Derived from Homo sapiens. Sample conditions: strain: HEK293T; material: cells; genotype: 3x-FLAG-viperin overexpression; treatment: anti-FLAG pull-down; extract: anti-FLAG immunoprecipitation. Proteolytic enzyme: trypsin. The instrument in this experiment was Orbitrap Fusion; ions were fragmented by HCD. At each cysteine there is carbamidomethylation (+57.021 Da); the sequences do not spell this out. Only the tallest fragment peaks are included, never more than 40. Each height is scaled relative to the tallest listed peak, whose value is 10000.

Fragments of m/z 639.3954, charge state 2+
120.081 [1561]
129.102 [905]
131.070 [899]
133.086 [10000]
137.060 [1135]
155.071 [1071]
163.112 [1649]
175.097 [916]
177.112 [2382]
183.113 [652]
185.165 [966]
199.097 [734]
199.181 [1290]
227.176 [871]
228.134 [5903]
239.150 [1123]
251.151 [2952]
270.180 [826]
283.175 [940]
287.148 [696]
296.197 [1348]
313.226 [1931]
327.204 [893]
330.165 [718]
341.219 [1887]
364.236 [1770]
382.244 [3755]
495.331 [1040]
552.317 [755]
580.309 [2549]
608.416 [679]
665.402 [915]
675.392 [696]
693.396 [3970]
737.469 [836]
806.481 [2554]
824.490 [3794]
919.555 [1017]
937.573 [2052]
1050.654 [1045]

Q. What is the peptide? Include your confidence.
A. {"AGVLLSEILHLL": 0.99}

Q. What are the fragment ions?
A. y3 = 382.244 | y4 = 495.331 | y5 = 608.416 | y7 = 824.490 | y8 = 937.573 | y9 = 1050.654 | b3 = 228.134 | b4 = 341.219 | y2-H2O = 227.176 | y3-H2O = 364.236 | y7-H2O = 806.481 | y8-H2O = 919.555 | a4 = 313.226 | internal GVL = 270.180 | internal LSE = 330.165

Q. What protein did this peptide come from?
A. Eukaryotic translation initiation factor 4 gamma 3 (EIF4G3, O43432), residues 1352 to 1363.